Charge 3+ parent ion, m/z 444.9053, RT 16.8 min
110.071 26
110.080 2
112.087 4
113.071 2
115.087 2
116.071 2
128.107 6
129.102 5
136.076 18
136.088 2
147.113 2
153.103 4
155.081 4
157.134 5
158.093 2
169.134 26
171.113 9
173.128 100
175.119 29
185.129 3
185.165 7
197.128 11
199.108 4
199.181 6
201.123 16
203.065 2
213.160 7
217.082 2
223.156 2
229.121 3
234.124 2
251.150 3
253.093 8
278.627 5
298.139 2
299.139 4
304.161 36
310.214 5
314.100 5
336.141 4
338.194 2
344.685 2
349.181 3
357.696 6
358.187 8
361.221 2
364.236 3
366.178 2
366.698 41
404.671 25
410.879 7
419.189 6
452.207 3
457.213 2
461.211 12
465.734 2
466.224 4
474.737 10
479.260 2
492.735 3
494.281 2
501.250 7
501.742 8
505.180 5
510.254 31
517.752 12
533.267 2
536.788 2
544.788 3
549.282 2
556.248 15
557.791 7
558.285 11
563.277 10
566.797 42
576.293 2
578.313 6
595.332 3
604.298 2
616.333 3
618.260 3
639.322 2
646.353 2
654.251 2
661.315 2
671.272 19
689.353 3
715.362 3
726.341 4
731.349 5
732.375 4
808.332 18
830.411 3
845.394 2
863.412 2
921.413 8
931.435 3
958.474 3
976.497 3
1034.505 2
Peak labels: 175.119 = y1; 494.281 = y3; 595.332 = y4; 366.698 = y5^2; 474.737 = y7^2; 510.254 = y8^2; 566.797 = y9^2; 201.123 = b2; 501.742 = b9^2; 158.093 = y1-NH3; 715.362 = y5-NH3; 357.696 = y5-H2O^2; 358.187 = y5-NH3^2; 931.435 = y7-NH3; 465.734 = y7-H2O^2; 466.224 = y7-NH3^2; 501.250 = y8-H2O^2; 557.791 = y9-H2O^2; 558.285 = y9-NH3^2; 173.128 = a2; 157.134 = int IA-CO; 185.129 = int IA; 217.082 = int TD; 253.093 = int DH; 110.071 = immonium H; 112.087 = immonium R-NH3; 136.076 = immonium Y
Best hit: SIIATDHTYRR
Probability: 99%
Modifications: none
Calculated mass: 1331.6946 Da
Mass error: -0.4 ppm
Share of listed intensity explained: 51%
Cleavages seen: 8 of 10
From protein: Collagen alpha-1(VI) chain (COL6A1, P12109)
Precursor neutral mass: 1331.694 Da
Specificity: one end was not made by the enzyme

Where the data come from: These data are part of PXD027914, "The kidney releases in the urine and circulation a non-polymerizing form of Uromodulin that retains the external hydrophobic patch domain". organism=Homo sapiens. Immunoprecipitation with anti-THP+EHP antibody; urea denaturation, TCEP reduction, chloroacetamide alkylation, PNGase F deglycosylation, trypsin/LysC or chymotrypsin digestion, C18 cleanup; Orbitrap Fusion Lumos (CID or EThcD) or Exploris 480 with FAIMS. Sample details: material: urine; method: Orbitrap Exploris 480, FAIMS 3 compensation voltages, 180 min gradient. Proteolytic enzyme: trypsin. Method used for fragmentation: HCD.